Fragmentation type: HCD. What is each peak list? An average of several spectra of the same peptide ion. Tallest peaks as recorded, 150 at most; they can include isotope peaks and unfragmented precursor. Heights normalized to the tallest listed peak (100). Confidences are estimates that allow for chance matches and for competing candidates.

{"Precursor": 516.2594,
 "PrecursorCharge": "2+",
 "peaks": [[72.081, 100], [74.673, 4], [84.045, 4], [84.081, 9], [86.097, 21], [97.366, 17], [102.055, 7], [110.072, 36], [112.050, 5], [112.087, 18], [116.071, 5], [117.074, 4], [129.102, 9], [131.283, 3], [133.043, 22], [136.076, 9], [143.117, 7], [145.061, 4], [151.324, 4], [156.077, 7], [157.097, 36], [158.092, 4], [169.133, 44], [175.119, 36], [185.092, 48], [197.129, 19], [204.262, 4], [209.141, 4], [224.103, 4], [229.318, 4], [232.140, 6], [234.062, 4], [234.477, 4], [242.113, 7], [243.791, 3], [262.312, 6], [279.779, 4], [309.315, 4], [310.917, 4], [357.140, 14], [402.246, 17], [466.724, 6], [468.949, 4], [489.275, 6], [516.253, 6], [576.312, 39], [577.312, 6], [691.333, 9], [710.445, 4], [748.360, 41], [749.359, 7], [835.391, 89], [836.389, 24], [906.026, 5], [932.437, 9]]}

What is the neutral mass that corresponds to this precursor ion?
1030.504 Da, calculated as (m/z − 1.00728) × 2.

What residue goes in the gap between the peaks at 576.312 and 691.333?
The spacing of 115.021 matches asparagine (N) with deamidation, whose residue mass is 115.027.

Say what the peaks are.
72.081 V immonium
84.045 Q-NH3 immonium
112.087 R-NH3 immonium
145.061 internal SG
157.097 internal PS-CO
158.092 y1-NH3
169.133 a2
175.119 y1
185.092 internal PS
197.129 b2
224.103 internal PSG-H2O
242.113 internal PSG
357.140 internal PSGN[Deamidated]
402.246 y3
466.724 y9++
489.275 y4
516.253 precursor++
576.312 y5
577.312 y5 iso1
691.333 y6
748.360 y7
749.359 y7 iso1
835.391 y8
836.389 y8 iso1
932.437 y9

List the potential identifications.
VPSGN[Deamidated]SSQVR (0.99)

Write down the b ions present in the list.
b2.

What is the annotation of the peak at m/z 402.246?
That peak, m/z 402.246, is y3: the last 3 residues (QVR), charge 1+.

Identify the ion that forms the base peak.
At m/z 72.081: V immonium, corresponding to the immonium ion of valine.

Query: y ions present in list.
y1, y3, y4, y5, y6, y7, y8 and y9.